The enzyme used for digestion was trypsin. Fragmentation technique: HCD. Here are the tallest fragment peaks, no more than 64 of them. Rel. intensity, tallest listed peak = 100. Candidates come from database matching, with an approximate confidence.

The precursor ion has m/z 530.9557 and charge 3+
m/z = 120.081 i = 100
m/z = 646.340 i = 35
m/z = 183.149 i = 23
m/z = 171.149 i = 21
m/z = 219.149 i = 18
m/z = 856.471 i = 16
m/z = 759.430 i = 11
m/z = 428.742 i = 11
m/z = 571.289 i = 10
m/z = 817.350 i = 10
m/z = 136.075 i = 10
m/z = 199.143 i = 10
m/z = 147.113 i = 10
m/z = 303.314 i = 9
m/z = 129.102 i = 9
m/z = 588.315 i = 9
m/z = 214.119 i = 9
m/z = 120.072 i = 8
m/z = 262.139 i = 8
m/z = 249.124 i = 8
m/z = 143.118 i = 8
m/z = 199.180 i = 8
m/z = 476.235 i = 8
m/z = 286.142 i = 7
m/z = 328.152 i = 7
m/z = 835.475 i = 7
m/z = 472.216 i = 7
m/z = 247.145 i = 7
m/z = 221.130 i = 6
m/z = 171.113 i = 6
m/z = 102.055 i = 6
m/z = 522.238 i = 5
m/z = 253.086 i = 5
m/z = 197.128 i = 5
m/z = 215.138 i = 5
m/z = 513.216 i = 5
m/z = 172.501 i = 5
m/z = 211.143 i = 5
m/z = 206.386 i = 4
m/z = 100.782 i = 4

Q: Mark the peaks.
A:
147.113 y1 +K
262.139 y2 +D
476.235 y4 +DV
646.340 y6 +GI
759.430 y7 +I
856.471 y8 +P
428.742 y8^2+
247.145 b2 +FV
588.315 b6
129.102 y1-H2O
571.289 b6-NH3
219.149 a2
143.118 internal-IG-CO
171.113 internal-IG
183.149 internal-PI-CO
211.143 internal-PI
214.119 internal-VN
286.142 internal-GID
120.081 imm. F

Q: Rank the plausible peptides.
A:
* FVNVGAFPIGIDVDK	confident

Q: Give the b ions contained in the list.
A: b2 and b6.